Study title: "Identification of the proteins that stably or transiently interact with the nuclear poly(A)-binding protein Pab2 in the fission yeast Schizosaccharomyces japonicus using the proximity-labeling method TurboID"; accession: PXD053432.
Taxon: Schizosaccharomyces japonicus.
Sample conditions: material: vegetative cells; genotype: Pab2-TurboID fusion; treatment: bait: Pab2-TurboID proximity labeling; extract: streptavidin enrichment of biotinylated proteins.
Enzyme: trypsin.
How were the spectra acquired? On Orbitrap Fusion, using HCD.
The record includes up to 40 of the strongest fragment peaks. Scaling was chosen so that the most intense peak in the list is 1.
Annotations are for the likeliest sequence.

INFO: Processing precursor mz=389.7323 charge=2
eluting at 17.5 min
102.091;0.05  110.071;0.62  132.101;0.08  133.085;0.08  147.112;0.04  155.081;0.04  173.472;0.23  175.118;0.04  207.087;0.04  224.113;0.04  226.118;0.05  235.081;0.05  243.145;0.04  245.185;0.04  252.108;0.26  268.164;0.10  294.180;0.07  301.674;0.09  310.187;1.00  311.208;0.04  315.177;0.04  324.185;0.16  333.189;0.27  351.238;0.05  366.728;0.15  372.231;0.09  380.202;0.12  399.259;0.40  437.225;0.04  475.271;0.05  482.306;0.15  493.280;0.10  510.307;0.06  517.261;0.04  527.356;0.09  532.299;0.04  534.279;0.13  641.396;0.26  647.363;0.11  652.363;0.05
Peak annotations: 110.071 immonium H; 132.101 y1; 155.081 int. PG; 224.113 a2; 235.081 b2-NH3; 243.145 int. NK; 245.185 y2; 252.108 b2; 268.164 int. PGL; 315.177 b6-H2O^2+; 324.185 b6^2+; 380.202 b3; 399.259 y4; 527.356 y5; 534.279 b5; 641.396 y6; 647.363 b6
Likeliest peptide: HNKPGLL
Conf.: 0.95
Could also be: none close
Monoisotopic mass: 777.4497 Da
Precursor mass error: +0.4 ppm
Share of listed intensity explained: 48%
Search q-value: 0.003
From protein: Peptidyl-prolyl cis-trans isomerase (ppi1, B6JYP9)
Neutral mass: 777.450 Da